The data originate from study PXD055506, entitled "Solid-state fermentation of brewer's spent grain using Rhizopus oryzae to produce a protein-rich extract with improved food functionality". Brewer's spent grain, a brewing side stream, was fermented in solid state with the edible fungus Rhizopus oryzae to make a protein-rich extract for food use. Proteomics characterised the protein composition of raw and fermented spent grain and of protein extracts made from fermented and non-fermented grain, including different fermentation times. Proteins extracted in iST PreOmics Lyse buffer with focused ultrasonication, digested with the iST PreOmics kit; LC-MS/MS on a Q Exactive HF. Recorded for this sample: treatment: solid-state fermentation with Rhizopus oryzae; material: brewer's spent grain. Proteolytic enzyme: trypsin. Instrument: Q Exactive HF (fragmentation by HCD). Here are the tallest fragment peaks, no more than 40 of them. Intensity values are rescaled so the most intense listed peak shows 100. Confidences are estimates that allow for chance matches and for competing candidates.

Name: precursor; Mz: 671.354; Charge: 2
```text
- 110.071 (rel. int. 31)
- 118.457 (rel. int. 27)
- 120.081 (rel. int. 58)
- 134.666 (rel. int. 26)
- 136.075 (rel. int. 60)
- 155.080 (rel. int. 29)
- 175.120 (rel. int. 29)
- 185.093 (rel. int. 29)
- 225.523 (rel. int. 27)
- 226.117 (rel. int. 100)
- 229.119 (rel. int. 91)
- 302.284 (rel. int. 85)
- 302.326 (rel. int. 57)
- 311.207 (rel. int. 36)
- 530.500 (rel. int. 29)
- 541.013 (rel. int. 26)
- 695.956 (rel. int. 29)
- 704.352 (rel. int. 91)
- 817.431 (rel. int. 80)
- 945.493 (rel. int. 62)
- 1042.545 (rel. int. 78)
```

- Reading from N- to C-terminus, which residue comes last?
  Arginine (R)

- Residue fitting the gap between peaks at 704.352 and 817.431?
  For a gap of 113.079, the match is leucine or isoleucine (L/I), with residue mass 113.084.

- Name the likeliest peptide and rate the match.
  IDAPGAISEEALR
Certainty: 99%

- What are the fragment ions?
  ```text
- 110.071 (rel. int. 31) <?>
- 118.457 (rel. int. 27) <?>
- 120.081 (rel. int. 58) <?>
- 134.666 (rel. int. 26) <?>
- 136.075 (rel. int. 60) <?>
- 155.080 (rel. int. 29) <?>
- 175.120 (rel. int. 29) <y1+>
- 185.093 (rel. int. 29) <?>
- 225.523 (rel. int. 27) <?>
- 226.117 (rel. int. 100) <int APG>
- 229.119 (rel. int. 91) <b2+>
- 302.284 (rel. int. 85) <?>
- 302.326 (rel. int. 57) <?>
- 311.207 (rel. int. 36) <?>
- 530.500 (rel. int. 29) <?>
- 541.013 (rel. int. 26) <?>
- 695.956 (rel. int. 29) <?>
- 704.352 (rel. int. 91) <y6+>
- 817.431 (rel. int. 80) <y7+>
- 945.493 (rel. int. 62) <y9+>
- 1042.545 (rel. int. 78) <y10+>
```

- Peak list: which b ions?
  b2.

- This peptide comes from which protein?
  Small COPII coat GTPase SAR1 (G6F51_009294, A0A9P6Y5G6, Rhizopus oryzae), residues 131 to 143; it is shared, with other genes numbering 3.

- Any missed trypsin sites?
  Zero.

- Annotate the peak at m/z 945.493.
  That peak, m/z 945.493, is y9+: the last 9 residues (GAISEEALR), charge 1+.